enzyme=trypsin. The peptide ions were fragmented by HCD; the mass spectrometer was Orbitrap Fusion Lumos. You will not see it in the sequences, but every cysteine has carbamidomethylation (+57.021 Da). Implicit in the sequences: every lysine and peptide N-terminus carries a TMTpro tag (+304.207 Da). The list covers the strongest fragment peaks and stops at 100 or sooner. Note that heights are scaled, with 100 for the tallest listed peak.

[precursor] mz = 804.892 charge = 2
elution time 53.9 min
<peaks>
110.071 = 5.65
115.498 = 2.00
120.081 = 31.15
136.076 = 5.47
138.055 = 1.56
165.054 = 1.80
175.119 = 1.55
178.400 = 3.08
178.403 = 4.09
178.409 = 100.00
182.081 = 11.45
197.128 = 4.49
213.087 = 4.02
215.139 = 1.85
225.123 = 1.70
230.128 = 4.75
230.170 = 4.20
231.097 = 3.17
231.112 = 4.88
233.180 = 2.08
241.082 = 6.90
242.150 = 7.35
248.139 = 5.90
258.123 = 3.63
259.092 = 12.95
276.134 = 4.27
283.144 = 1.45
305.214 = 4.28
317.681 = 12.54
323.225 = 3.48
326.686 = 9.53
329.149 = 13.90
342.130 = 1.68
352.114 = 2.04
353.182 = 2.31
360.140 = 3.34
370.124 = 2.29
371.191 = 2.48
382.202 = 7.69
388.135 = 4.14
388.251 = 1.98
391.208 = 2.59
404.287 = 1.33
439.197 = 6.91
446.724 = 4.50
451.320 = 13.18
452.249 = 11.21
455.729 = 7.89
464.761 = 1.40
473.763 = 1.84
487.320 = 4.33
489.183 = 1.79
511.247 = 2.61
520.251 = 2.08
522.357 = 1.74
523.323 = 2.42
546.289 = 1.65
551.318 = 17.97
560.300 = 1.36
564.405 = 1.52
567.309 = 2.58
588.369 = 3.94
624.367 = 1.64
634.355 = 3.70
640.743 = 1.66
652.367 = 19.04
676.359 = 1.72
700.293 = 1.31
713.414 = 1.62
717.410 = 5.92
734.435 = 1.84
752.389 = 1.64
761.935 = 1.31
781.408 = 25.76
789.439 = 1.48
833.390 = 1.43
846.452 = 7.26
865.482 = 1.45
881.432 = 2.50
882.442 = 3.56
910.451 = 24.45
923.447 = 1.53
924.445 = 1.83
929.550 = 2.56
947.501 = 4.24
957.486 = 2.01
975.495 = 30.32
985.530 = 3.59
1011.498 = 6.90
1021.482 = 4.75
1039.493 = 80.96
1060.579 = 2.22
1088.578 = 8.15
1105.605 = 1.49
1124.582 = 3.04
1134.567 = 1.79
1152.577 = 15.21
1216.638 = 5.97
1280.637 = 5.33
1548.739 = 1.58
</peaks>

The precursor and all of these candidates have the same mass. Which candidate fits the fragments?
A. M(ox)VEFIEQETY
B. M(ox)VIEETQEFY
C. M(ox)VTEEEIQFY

C = M(ox)VTEEEIQFY.

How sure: secure
Fragment ions: immonium F = 120.081, immonium Y = 136.076, y1+ = 182.081, intact tag = 305.214, y2+ = 329.149, int TEE-H2O = 342.130, int EIQ-H2O = 353.182, int TEE = 360.140, int EEE-H2O = 370.124, int EIQ = 371.191, int EEE = 388.135, y3-H2O+ = 439.197, b1+ = 452.249, b2-CH4SO+ = 487.320, int TEEE = 489.183, a2+ = 523.323, b2+ = 551.318, b3-CH4SO+ = 588.369, a3+ = 624.367, b3-H2O+ = 634.355, b3+ = 652.367, b4-CH4SO+ = 717.410, b4+ = 781.408, b5-CH4SO+ = 846.452, b5+ = 910.451, b6-CH4SO+ = 975.495, a6+ = 1011.498, b6-H2O+ = 1021.482, b6+ = 1039.493, b7-CH4SO+ = 1088.578, a7+ = 1124.582, b7-H2O+ = 1134.567, b7+ = 1152.577, b8-CH4SO+ = 1216.638, b8+ = 1280.637